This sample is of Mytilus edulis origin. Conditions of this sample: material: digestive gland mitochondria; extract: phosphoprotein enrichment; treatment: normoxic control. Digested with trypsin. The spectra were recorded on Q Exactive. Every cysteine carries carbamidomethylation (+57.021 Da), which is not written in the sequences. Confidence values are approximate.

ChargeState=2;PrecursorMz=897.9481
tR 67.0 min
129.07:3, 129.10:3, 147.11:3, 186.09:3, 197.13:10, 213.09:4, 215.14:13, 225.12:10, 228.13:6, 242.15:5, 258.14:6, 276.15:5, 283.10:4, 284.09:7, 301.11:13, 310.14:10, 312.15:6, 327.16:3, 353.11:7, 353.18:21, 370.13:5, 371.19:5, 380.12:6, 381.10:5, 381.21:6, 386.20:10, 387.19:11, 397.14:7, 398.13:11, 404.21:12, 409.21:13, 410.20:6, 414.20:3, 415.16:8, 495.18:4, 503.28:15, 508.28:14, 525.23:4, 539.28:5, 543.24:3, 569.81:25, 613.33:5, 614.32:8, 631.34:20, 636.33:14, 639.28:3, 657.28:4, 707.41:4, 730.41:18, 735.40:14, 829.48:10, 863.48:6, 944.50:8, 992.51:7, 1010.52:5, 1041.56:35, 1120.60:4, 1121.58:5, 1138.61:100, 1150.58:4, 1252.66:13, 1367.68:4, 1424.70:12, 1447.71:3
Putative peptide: EIQGDNPPDVVQVQEK, 0.99
Chemical formula: C76H123N21O29
Calculated mass: 1793.8796 Da
Error: +1.2 ppm
Share of listed intensity explained: 81%
Protein match: Microtubule-associated protein futsch,Electromotor neuron-associated protein 2 (MEDL_48354, A0A8S3TQ29)
Protein positions: 893-908
Taxon: Mytilus edulis
Interpreted peaks:
129.10 y1-H2O+
147.11 y1+
186.09 int QG
213.09 int PD
215.14 a2+
225.12 b2-H2O+
228.13 int VQ
242.15 int IQ
258.14 y2-H2O+
276.15 y2+
301.11 int QGD
310.14 int PPD
312.15 int PDV
353.18 b3-H2O+
371.19 b3+
386.20 y3-H2O+
387.19 y3-NH3+
404.21 y3+
409.21 int PPDV
410.20 b4-H2O+
414.20 int IQGD
415.16 int QGDN
503.28 y4+
508.28 int PPDVV
525.23 b5-H2O+
539.28 int PDVVQ
543.24 b5+
569.81 y10++
613.33 y5-H2O+
614.32 y5-NH3+
631.34 y5+
636.33 int PPDVVQ
639.28 b6-H2O+
657.28 b6+
730.41 y6+
829.48 y7+
944.50 y8+
1041.56 y9+
1120.60 y10-H2O+
1121.58 y10-NH3+
1138.61 y10+
1252.66 y11+
1367.68 y12+
1424.70 y13+